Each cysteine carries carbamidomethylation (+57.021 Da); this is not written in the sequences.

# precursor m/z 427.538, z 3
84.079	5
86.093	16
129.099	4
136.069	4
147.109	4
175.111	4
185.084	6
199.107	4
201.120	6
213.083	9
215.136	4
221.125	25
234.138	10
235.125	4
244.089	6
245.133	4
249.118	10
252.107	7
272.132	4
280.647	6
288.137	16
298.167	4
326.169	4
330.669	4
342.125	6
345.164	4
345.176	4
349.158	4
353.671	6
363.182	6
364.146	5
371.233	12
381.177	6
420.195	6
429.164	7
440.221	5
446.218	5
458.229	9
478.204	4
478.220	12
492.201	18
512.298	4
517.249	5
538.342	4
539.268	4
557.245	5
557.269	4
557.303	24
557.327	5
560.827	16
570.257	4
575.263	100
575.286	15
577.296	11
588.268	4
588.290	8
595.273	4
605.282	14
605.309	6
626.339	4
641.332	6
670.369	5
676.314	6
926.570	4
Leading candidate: TFDQLTPDESK
How sure: 0.99
Could also be: none
PTMs: none | Calculated mass: 1279.5932 Da | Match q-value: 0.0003 | Protein: Reticulocalbin-1 (RCN1, Q15293) | Protein positions: 71-81 | Protein's organism: Homo sapiens | Precursor neutral mass: 1279.592 Da | Order not fixed by the main ion series: T1-F2
Annotation: 575.263 y5; 221.125 a2; 492.201 b4; 86.093 L/I immonium; 288.137 y5^2; 605.282 b5; 478.220 y4; 577.296 a5; 249.118 b2; 234.138 y2; 342.125 internal PDE; 363.182 y3; 676.314 y6; 364.146 b3; 557.245 y5-H2O; 84.079 K-NH3 immonium; 345.176 y3-H2O; 129.099 y1-H2O; 588.268 b5-NH3; 147.109 y1

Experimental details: The sample originates from Homo sapiens. Experimental condition: strain: 201B7 induced pluripotent stem cell line (passage 32); material: cell lysate tryptic digest. Proteins were cut into peptides with trypsin. Instrument used: TripleTOF 5600.